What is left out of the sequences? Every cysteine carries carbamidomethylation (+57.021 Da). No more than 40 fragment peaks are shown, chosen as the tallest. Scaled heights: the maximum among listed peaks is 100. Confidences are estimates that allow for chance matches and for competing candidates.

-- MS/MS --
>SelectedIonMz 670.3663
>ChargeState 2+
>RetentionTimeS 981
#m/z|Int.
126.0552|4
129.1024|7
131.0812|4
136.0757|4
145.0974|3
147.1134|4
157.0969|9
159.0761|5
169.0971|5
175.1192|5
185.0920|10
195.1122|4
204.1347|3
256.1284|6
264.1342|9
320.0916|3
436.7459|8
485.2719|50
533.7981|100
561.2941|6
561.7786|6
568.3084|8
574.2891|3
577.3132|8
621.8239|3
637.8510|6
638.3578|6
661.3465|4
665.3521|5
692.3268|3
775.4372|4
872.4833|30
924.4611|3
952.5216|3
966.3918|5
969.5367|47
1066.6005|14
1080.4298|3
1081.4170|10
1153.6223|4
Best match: VSSPPPTITQQGK
Est. probability: 99%
Modifications: none
Molecular formula: C58H98N16O20
Mass error: +2.8 ppm
Backbone bonds with an ion: 8 of 12
Protein: Tensin-1 (Tns1, E9Q0S6)
Position in protein: 1656-1668
Measured neutral mass: 1338.718 Da
Residues the ladder does not order: V1-S2, T7-I8, T9-Q11
Marked peaks:
- 147.1134: y1 +K
- 204.1347: y2 +G
- 561.2941: y5 +TQQ
- 775.4372: y7 +TI
- 872.4833: y8 +P
- 436.7459: y8 2+
- 969.5367: y9 +P
- 485.2719: y9 2+
- 533.7981: y10 2+ +P
- 1153.6223: y11 +S
- 577.3132: y11 2+
- 129.1024: y1-H2O
- 568.3084: y11-H2O 2+
- 169.0971: b2-H2O
- 256.1284: b3-H2O
- 157.0969: SP-CO internal
- 185.0920: SP internal
- 195.1122: PP internal

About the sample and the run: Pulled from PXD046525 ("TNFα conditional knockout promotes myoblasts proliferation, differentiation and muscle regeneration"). Species sampled: Mus musculus. The sample: material: primary myoblasts; genotype: floxed control (Tnf flox); time: 2 days differentiation; extract: nuclear protein fraction. The sample was digested using trypsin. Run on Orbitrap Exploris 480, fragmented with HCD.